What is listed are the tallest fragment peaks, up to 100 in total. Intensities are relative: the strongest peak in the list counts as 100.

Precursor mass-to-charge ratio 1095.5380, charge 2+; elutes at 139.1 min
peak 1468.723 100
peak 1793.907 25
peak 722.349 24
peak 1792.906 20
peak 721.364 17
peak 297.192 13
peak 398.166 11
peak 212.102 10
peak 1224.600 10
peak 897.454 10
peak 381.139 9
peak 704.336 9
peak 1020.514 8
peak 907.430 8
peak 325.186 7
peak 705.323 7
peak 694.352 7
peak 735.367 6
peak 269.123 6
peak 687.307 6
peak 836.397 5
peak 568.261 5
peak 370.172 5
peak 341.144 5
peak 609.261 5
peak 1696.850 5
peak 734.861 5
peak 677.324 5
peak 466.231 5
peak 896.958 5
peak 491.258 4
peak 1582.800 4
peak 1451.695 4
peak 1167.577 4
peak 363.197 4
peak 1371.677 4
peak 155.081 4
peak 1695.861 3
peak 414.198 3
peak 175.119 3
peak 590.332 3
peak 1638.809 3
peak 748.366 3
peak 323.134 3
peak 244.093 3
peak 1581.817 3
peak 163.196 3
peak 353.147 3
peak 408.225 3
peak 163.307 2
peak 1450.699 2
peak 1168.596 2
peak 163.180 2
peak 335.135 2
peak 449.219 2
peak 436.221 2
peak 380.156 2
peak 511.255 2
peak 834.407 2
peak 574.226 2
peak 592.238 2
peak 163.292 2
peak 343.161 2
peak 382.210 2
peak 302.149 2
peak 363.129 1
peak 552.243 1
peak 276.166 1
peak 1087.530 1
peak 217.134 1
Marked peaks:
175.119 y1 +R
276.166 y2 +T
363.197 y3 +S
491.258 y4 +Q
590.332 y5 +V
721.364 y6 +M
836.397 y7 +D
907.430 y8 +A
1020.514 y9 +L
1167.577 y10 +F
1224.600 y11 +G
1371.677 y12 +F
1468.723 y13 +P
734.861 y13++
1581.817 y14 +I
1638.809 y15 +G
1695.861 y16 +G
1792.906 y17 +P
896.958 y17++
155.081 b2 +GP
269.123 b3 +N
398.166 b4 +E
552.243 b6 +PG
609.261 b7 +G
722.349 b8 +I
677.324 y12-H2O++
1450.699 y13-H2O
380.156 b4-H2O
381.139 b4-NH3
592.238 b7-NH3
704.336 b8-H2O
705.323 b8-NH3
1451.695 b15-H2O
370.172 a4
694.352 a8
212.102 int(PN)
244.093 int(NE)
302.149 int(PFG)
323.134 int(PNE-H2O)
325.186 int(PGGI)
341.144 int(PNE)
449.219 int(PFGF)
735.367 y13++ M+1
897.454 y17++ M+1
1696.850 y16 M+1
1793.907 y17 M+1
Peptide candidates:
#1 GPNEPGGIPFGFLADMVQSTR: firm
Modified residues: none
Monoisotopic mass: 2189.0575 Da
Precursor mass error: +1.8 ppm
Neutral mass: 2189.061 Da

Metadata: Enzymatic digestion was performed using trypsin. Mass spectrometer Q Exactive, fragmentation HCD.